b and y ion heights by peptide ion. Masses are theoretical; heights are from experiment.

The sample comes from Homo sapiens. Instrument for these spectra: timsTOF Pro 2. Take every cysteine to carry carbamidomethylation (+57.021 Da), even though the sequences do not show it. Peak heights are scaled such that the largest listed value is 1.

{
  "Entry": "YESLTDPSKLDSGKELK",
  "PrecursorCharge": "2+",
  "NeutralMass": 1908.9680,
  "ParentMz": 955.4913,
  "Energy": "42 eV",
  "mz": [293.113, 380.145, 389.239, 517.334, 574.356, 594.277, 661.388, 709.304, 776.415, 889.499, 893.389, 1104.626, 1201.679, 1249.595, 1316.706, 1417.753],
  "y": [1.00, 0.36, 0.16, 0.40, 0.32, 0.65, 0.35, 0.97, 0.59, 0.17, 0.49, 0.36, 0.35, 0.59, 0.32, 0.33],
  "annotation": ["b2+", "b3+", "y3+", "y4+", "y5+", "b5+", "y6+", "b6+", "y7+", "y8+", "b8+", "y10+", "y11+", "b11+", "y12+", "y13+"]
}

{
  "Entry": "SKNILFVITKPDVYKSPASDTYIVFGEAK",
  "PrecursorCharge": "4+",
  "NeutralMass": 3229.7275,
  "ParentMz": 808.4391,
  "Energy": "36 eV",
  "mz": [216.134, 325.679, 330.177, 404.214, 443.261, 514.277, 551.282, 556.345, 571.790, 572.858, 650.351, 699.351, 703.414, 728.432, 742.867, 763.435, 802.482, 809.964, 874.011, 888.446, 915.566, 926.498, 937.980, 1016.614, 1027.546, 1044.020, 1108.068, 1144.709, 1153.126, 1158.592, 1215.134, 1229.605, 1234.657, 1241.762, 1300.642, 1338.202, 1340.733, 1394.744, 1397.695, 1484.727],
  "y": [0.29, 0.43, 0.31, 0.47, 0.53, 0.40, 1.00, 0.73, 0.57, 0.76, 0.86, 0.26, 0.25, 0.37, 0.62, 0.23, 0.26, 0.38, 0.26, 0.69, 0.34, 0.27, 0.64, 0.24, 0.10, 0.84, 0.22, 0.10, 0.14, 0.51, 0.54, 0.11, 0.50, 0.29, 0.35, 0.50, 0.20, 0.13, 0.25, 0.10],
  "annotation": ["b2+", "y6++", "b3+", "y4+", "b4+", "y9++", "y5+", "b5+", "y10++", "b10++", "y6+", "y13++", "b6+", "b13++", "y14++", "y7+", "b7+", "b14++", "b15++", "y16++", "b8+", "y8+", "y17++", "b9+", "y9+", "y19++", "y20++", "b10+", "b21++", "y21++", "y22++", "y11+", "b22++", "b11+", "y12+", "y24++", "b24++", "y25++", "y13+", "y14+"]
}

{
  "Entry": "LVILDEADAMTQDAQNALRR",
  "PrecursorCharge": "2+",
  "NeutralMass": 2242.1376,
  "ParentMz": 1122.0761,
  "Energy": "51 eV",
  "mz": [515.341, 629.384, 754.435, 828.480, 940.499, 1374.691, 1415.672],
  "y": [0.29, 0.60, 0.69, 1.00, 0.29, 0.29, 0.74],
  "annotation": ["y4+", "y5+", "b7+", "y7+", "b9+", "y12+", "b13+"]
}

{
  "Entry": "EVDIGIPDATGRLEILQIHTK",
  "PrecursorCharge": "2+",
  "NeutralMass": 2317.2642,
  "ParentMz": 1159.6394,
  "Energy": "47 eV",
  "mz": [385.219, 514.251, 626.362, 627.335, 1692.917],
  "y": [0.22, 1.00, 0.17, 0.24, 0.58],
  "annotation": ["y3+", "b5+", "y5+", "b6+", "b16+"]
}

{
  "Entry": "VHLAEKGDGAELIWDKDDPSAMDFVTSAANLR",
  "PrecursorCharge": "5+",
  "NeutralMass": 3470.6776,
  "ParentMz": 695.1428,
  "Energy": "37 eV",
  "mz": [237.135, 350.219, 421.256, 425.725, 473.283, 489.754, 544.320, 550.298, 554.275, 610.817, 631.352, 732.400, 831.468, 978.500, 996.987, 1107.543, 1220.627, 1333.711],
  "y": [0.60, 0.56, 0.76, 0.38, 0.23, 0.68, 0.45, 1.00, 0.60, 0.26, 0.45, 0.45, 0.40, 0.41, 0.22, 0.22, 0.12, 0.44],
  "annotation": ["b2+", "b3+", "b4+", "b8++", "y4+", "b10++", "y5+", "b5+", "b11++", "b12++", "y6+", "y7+", "y8+", "b10+", "b18++", "b11+", "b12+", "b13+"]
}

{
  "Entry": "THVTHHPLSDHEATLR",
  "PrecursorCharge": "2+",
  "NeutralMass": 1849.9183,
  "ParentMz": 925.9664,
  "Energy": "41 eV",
  "mz": [460.288, 576.289, 589.330, 713.348, 726.389, 928.448, 1125.544, 1138.585, 1275.644],
  "y": [0.21, 1.00, 0.37, 0.57, 0.46, 0.61, 0.34, 0.48, 0.15],
  "annotation": ["y4+", "b5+", "y5+", "b6+", "y6+", "y8+", "b10+", "y10+", "y11+"]
}

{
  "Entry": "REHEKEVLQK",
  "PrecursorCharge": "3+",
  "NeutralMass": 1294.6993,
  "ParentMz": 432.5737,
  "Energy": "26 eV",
  "mz": [275.171, 286.151, 340.677, 372.734, 388.255, 405.199, 423.210, 437.256, 454.733, 487.324, 505.785, 511.275, 552.253, 575.304, 616.366, 680.347, 744.461, 809.390, 908.458, 1021.543],
  "y": [0.09, 0.43, 0.63, 0.04, 0.15, 0.80, 0.37, 0.16, 0.87, 0.21, 0.30, 0.39, 1.00, 0.18, 0.18, 0.23, 0.20, 0.14, 0.29, 0.03],
  "annotation": ["y2+", "b2+", "b5++", "y6++", "y3+", "b6++", "b3+", "y7++", "b7++", "y4+", "y8++", "b8++", "b4+", "b9++", "y5+", "b5+", "y6+", "b6+", "b7+", "b8+"]
}

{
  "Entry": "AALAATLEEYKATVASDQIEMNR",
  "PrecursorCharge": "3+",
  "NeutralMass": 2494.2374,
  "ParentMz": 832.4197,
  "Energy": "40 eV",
  "mz": [256.166, 420.202, 496.727, 499.287, 549.245, 581.311, 581.780, 612.372, 662.329, 667.354, 741.414, 790.388, 813.401, 877.923, 905.415, 942.444, 992.447, 998.986, 1038.528, 1049.510, 1063.484, 1085.028, 1120.547, 1161.615, 1162.552, 1263.600, 1333.700, 1334.637],
  "y": [0.60, 0.31, 0.48, 0.45, 0.55, 0.49, 0.55, 0.65, 0.53, 0.30, 0.26, 0.28, 0.70, 0.88, 0.48, 1.00, 0.43, 0.53, 0.26, 0.11, 0.12, 0.11, 0.17, 0.24, 0.12, 0.11, 0.12, 0.25],
  "annotation": ["b3+", "y3+", "y8++", "b6+", "y4+", "b11++", "y10++", "b7+", "y5+", "b13++", "b8+", "y6+", "y14++", "y15++", "y7+", "y16++", "y8+", "y17++", "b20++", "y18++", "y9+", "y19++", "y20++", "b11+", "y10+", "y11+", "b13+", "y12+"]
}

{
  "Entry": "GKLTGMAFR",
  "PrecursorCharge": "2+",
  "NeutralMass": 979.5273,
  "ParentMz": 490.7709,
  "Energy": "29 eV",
  "mz": [186.124, 299.208, 322.187, 393.224, 400.255, 457.277, 524.265, 581.286, 659.354, 682.334, 795.418, 923.513],
  "y": [0.18, 0.13, 0.15, 0.24, 0.05, 0.04, 0.04, 0.38, 0.02, 1.00, 0.45, 0.06],
  "annotation": ["b2+", "b3+", "y2+", "y3+", "b4+", "b5+", "y4+", "y5+", "b7+", "y6+", "y7+", "y8+"]
}

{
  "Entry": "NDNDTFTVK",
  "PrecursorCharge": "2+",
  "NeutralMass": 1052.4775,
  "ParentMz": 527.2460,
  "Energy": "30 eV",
  "mz": [230.077, 246.181, 347.229, 459.147, 494.297, 595.345, 710.372, 824.415, 939.442],
  "y": [0.47, 0.78, 0.72, 0.51, 1.00, 0.41, 0.89, 0.23, 0.11],
  "annotation": ["b2+", "y2+", "y3+", "b4+", "y4+", "y5+", "y6+", "y7+", "y8+"]
}

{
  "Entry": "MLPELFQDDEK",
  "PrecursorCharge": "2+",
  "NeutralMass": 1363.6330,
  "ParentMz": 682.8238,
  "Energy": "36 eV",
  "mz": [245.132, 276.155, 391.182, 506.209, 634.268, 781.336, 859.438, 894.420, 1023.463, 1120.516],
  "y": [0.62, 0.92, 0.82, 1.00, 0.78, 0.68, 0.37, 0.45, 0.55, 0.65],
  "annotation": ["b2+", "y2+", "y3+", "y4+", "y5+", "y6+", "b7+", "y7+", "y8+", "y9+"]
}

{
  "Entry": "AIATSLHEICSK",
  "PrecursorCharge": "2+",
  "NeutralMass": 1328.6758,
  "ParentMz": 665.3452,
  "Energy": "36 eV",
  "mz": [394.175, 507.260, 636.302, 773.361, 973.477, 1096.546, 1145.562, 1183.578, 1258.646],
  "y": [0.42, 0.74, 0.13, 0.93, 1.00, 0.12, 0.93, 0.15, 0.67],
  "annotation": ["y3+", "y4+", "y5+", "y6+", "y8+", "b10+", "y10+", "b11+", "y11+"]
}

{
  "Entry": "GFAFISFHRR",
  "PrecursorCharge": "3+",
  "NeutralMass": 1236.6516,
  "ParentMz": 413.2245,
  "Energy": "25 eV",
  "mz": [234.643, 276.134, 308.177, 351.693, 408.235, 423.203, 481.770, 517.288, 615.347, 702.379, 815.464],
  "y": [0.66, 1.00, 0.49, 0.43, 0.97, 0.48, 0.52, 0.71, 0.43, 0.34, 0.33],
  "annotation": ["y3++", "b3+", "y4++", "y5++", "y6++", "b4+", "y7++", "y8++", "y4+", "y5+", "y6+"]
}

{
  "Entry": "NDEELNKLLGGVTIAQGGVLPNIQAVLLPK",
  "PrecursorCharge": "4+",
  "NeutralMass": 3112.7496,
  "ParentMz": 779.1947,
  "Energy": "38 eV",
  "mz": [244.166, 359.120, 422.196, 470.334, 478.738, 488.162, 498.316, 546.842, 569.402, 592.301, 601.246, 603.384, 640.439, 641.836, 692.359, 768.498, 784.420, 843.384, 876.960, 881.582, 905.471, 956.468, 1092.678, 1126.574, 1205.762, 1282.664, 1383.711, 1418.873, 1567.833],
  "y": [0.40, 0.30, 0.33, 0.08, 0.26, 0.40, 0.32, 0.77, 0.50, 0.54, 0.26, 0.59, 0.68, 1.00, 0.26, 0.16, 0.20, 0.39, 0.08, 0.19, 0.43, 0.12, 0.31, 0.28, 0.09, 0.20, 0.24, 0.21, 0.11],
  "annotation": ["y2+", "b3+", "b7++", "y4+", "b8++", "b4+", "y9++", "y10++", "y5+", "b11++", "b5+", "y11++", "y6+", "b12++", "b13++", "y7+", "b15++", "b7+", "b17++", "y8+", "b18++", "b8+", "y10+", "b10+", "y11+", "b12+", "b13+", "y14+", "b15+"]
}